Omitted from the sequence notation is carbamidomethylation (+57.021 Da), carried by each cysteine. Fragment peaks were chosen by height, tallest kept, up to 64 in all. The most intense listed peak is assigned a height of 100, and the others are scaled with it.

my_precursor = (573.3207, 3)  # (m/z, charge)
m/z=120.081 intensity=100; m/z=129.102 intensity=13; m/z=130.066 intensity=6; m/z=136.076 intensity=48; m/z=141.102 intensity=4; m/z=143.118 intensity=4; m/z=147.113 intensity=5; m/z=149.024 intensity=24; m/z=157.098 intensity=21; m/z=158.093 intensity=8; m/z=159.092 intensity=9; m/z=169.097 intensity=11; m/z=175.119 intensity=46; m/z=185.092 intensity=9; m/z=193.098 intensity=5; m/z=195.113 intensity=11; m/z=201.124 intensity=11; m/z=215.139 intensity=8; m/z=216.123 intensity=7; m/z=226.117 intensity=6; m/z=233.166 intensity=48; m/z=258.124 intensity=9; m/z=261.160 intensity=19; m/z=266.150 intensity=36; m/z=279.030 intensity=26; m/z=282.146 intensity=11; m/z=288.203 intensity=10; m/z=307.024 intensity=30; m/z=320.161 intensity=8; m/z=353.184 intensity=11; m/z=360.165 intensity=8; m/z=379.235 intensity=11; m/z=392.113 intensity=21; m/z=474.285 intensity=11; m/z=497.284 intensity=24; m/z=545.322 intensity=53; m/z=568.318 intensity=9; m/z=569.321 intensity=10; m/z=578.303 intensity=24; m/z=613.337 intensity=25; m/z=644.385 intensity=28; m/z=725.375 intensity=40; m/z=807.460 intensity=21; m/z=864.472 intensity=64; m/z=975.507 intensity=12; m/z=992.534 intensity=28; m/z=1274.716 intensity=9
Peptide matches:
1. FLSPPALQGYVAWLR (confidence 0.99)
Mods: none
Molecular formula: C84H124N20O19
Calculated monoisotopic mass: 1716.9352 Da
Mass error: +3.0 ppm
Intensity explained: 71%
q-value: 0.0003
Protein: Myb-binding protein 1A (MYBBP1A, Q9BQG0)
Measured neutral mass: 1716.940 Da
Stretches of unproven order: F1-L2, S3-A6
Interpreted peaks: 120.08 [imm F], 136.08 [imm Y], 141.10 [int(PA-CO)], 157.10 [int(SP-CO)], 158.09 [y1-NH3+], 159.09 [imm W], 169.10 [int(PA)], 175.12 [y1+], 185.09 [int(SP)], 195.11 [int(PP)], 201.12 [int(LS)], 233.17 [a2+], 258.12 [int(AW)], 261.16 [b2+], 266.15 [int(PPA)], 282.15 [int(SPP)], 288.20 [y2+], 320.16 [int(GYV)], 353.18 [int(SPPA)], 379.24 [int(PPAL)], 474.29 [y3+], 545.32 [y4+], 613.34 [b6+], 644.39 [y5+], 807.46 [y6+], 864.47 [y7+], 975.51 [y8-NH3+], 992.53 [y8+]

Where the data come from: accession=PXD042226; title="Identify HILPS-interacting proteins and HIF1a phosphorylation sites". Sample species: Homo sapiens. Sample details: material: in vitro kinase reaction (recombinant GST-HIF1a); treatment: kinase: PLK1 T210D (active). The proteins underwent trypsin digestion. The mass spectrometer used was Q Exactive, with HCD as the fragmentation method.